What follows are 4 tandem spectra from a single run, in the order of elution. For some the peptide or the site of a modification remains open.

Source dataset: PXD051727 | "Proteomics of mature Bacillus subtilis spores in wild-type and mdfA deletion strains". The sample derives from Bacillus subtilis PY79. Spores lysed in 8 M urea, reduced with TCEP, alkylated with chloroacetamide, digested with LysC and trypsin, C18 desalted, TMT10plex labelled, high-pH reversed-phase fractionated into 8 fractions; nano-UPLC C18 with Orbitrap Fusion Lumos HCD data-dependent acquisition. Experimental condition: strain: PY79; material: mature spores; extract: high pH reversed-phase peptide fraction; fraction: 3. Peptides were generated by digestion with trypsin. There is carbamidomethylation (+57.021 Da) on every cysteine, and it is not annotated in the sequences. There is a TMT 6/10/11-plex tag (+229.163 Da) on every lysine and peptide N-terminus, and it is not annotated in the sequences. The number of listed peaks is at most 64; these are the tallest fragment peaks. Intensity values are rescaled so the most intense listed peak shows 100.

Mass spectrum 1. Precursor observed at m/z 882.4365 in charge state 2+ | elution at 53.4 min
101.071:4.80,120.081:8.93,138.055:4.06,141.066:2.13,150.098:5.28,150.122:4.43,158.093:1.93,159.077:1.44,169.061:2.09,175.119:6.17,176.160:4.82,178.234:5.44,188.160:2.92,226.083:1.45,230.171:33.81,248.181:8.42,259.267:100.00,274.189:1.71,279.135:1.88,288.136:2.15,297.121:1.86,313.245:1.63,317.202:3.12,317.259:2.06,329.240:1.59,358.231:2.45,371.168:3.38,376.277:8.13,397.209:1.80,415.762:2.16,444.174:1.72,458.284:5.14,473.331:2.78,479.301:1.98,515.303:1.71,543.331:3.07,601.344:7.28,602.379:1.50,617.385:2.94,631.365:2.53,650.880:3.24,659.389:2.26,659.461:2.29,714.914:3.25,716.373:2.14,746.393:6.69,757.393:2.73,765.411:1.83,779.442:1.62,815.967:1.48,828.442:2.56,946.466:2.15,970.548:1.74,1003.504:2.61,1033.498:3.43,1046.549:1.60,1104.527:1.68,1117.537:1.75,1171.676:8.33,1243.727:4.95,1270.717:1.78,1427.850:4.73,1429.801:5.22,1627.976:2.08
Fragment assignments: no ion series assigned
Sequence: none found
Observed mass: 1762.858 Da

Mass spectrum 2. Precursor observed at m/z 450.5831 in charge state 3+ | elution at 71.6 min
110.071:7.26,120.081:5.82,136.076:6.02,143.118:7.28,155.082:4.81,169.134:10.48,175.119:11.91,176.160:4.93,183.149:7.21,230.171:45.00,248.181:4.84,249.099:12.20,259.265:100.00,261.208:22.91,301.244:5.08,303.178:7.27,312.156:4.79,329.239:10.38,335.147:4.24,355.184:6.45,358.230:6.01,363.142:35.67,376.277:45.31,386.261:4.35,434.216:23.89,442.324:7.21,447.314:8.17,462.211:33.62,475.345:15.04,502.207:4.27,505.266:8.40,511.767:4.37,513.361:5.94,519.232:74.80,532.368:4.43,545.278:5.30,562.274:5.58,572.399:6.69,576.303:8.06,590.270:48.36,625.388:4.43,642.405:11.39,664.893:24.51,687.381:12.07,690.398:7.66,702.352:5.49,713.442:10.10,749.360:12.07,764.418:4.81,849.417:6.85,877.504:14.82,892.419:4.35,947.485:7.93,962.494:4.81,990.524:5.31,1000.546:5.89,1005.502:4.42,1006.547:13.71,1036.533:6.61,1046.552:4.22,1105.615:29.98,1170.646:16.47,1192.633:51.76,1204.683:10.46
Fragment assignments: no ion series assigned
Sequence: none found
Observed mass: 1348.727 Da

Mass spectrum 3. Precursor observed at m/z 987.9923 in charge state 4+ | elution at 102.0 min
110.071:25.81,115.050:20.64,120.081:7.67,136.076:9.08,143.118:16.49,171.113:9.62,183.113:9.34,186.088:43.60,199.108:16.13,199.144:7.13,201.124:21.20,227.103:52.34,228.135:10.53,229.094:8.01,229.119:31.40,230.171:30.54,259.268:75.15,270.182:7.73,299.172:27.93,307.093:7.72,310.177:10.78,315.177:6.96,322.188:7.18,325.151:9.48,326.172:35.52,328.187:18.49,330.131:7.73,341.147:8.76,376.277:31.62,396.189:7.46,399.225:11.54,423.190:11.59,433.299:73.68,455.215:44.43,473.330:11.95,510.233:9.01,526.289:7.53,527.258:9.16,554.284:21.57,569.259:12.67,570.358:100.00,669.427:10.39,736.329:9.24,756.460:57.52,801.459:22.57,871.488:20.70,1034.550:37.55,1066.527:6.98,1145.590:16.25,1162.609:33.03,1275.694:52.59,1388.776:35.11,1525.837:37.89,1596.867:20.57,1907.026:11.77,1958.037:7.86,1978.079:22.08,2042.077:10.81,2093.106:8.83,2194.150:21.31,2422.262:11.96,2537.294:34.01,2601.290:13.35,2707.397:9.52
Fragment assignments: no ion series assigned
Sequence: no reliable match
Observed mass: 3947.940 Da

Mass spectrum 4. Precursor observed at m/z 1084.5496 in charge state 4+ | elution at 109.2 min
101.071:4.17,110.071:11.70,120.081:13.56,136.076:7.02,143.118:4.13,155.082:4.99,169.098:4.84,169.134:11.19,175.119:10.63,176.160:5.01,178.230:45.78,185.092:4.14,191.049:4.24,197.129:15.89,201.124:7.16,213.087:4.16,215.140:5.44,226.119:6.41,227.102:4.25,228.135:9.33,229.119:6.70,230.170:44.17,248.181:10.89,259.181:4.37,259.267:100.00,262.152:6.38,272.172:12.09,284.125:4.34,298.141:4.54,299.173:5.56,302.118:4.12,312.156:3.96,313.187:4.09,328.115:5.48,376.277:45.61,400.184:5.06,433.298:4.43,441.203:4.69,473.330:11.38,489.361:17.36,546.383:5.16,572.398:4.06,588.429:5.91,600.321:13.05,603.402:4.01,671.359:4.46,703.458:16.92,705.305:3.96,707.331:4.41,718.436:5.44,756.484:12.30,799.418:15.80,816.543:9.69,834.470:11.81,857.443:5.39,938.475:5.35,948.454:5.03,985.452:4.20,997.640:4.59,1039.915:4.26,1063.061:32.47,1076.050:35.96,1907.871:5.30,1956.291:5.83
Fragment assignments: no ion series assigned
Sequence: unidentified
Observed mass: 4334.169 Da